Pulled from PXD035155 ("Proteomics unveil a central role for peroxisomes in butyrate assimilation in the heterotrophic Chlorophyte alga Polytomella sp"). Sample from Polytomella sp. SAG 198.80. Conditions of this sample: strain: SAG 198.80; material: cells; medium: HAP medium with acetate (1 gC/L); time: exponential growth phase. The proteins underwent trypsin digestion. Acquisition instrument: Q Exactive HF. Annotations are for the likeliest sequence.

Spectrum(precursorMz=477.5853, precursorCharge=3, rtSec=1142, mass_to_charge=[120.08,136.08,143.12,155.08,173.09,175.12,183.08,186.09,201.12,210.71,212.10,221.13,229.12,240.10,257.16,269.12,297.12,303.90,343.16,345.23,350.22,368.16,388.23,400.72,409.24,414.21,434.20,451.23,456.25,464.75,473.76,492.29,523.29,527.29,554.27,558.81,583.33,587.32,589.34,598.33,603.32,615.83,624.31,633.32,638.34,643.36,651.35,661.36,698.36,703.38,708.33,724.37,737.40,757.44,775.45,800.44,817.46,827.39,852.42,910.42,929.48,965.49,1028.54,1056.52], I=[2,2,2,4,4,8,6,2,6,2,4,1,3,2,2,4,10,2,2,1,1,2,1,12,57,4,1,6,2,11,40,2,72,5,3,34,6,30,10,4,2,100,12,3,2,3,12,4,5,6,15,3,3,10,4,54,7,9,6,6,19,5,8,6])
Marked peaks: 175.12 [y(1)], 451.23 [y(3)], 817.46 [y(6)], 409.24 [y(6)(2+)], 473.76 [y(7)(2+)], 523.29 [y(8)(2+)], 558.81 [y(9)(2+)], 587.32 [y(10)(2+)], 615.83 [y(11)(2+)], 651.35 [y(12)(2+)], 703.38 [y(5)-17], 800.44 [y(6)-17], 400.72 [y(6)-17(2+)], 929.48 [y(7)-17], 464.75 [y(7)-18(2+)], 183.08 [b(2)-18], 240.10 [b(3)-18], 297.12 [b(4)-18], 368.16 [b(5)-18], 173.09 [a(2)], 186.09 [internal AGG], 201.12 [internal VE-28], 229.12 [internal VE], 643.36 [internal PLRFE], 120.08 [imm F]
Best candidate: EAGGAVEPLRFER
Conf.: 0.99
Close rivals: nothing close
Modifications: none
Elemental formula: C62H99N19O20
Calculated mass: 1429.7314 Da
Error: +1.9 ppm
Share of listed intensity explained: 75%
Cleavages seen: 9 of 12
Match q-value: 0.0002
Measured neutral mass: 1429.734 Da
Stretches of unproven order: P8-R10, F11-E12